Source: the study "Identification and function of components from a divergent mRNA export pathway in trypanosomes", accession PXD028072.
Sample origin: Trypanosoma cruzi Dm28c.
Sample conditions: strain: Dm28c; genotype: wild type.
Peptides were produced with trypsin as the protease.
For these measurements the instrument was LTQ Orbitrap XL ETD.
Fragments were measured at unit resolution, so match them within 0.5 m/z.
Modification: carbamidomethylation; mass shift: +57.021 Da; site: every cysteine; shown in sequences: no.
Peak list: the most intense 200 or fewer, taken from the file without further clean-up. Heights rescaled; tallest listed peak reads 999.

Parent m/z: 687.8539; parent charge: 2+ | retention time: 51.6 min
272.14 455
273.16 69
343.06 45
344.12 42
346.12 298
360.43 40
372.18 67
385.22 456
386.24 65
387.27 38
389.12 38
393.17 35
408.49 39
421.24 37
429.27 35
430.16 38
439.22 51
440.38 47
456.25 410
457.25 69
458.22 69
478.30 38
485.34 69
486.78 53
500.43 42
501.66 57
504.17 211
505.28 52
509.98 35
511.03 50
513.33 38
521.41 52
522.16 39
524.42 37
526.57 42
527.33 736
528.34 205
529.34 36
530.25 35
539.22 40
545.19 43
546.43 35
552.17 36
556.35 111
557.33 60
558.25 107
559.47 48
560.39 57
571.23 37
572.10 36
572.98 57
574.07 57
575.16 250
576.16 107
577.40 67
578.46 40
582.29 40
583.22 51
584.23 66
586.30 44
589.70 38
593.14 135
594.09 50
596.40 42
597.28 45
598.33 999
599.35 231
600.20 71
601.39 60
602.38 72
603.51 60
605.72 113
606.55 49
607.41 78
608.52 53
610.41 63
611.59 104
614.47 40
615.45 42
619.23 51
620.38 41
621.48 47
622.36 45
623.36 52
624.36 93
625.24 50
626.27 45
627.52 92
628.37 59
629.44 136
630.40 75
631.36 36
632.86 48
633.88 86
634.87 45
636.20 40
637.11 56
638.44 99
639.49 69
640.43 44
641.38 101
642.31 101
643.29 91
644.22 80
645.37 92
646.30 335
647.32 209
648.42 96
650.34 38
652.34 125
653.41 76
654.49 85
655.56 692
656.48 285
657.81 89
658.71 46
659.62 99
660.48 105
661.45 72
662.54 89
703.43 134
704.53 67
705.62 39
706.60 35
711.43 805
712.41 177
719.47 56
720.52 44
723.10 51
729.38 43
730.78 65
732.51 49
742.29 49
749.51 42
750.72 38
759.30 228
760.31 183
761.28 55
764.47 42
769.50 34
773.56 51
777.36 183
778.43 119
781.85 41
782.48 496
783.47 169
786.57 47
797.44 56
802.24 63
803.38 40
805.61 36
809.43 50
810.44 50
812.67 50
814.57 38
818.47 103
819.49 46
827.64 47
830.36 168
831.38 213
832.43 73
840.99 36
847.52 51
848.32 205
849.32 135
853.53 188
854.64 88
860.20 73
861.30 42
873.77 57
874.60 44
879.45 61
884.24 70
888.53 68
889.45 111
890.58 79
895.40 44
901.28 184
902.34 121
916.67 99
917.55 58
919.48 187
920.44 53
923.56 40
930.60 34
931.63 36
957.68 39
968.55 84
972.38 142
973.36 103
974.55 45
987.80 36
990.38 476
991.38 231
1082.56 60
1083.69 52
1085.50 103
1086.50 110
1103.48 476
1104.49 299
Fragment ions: y2 272.14, y3 385.22, y3 iso1 386.24, b3-H2O 389.12, y4 456.25, y4 iso1 457.25, b4-H2O 504.17, b4-H2O iso1 505.28, y5 527.33, y5 iso1 528.34, b5-H2O 575.16, b5 593.14, b5 iso1 594.09, y6 598.33, y6 iso1 599.35, b6-H2O 646.30, y7 711.43, y7 iso1 712.41, b7-H2O 759.30, b7 777.36, b7 iso1 778.43, y8 782.48, y8 iso1 783.47, b8-H2O 830.36, b8 848.32, b8 iso1 849.32, y9 853.53, y9 iso1 854.64, b9-H2O 901.28, b9 919.48, b9 iso1 920.44, y10 968.55, b10-H2O 972.38, b10 990.38, b10 iso1 991.38, y11 1082.56, b11-H2O 1085.50, b11-NH3 1086.50, b11 1103.48, b11 iso1 1104.49
Proposed sequence: EYNDAALAAAIPR, 99%
Elemental formula: C60H95N17O20
Precursor mass error: -0.5 ppm
Backbone bonds with an ion: 10 of 12
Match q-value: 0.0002
Source protein: Glycerate kinase (TCDM_06036, V5AXK4)
Location: 456-468
Precursor neutral mass: 1373.693 Da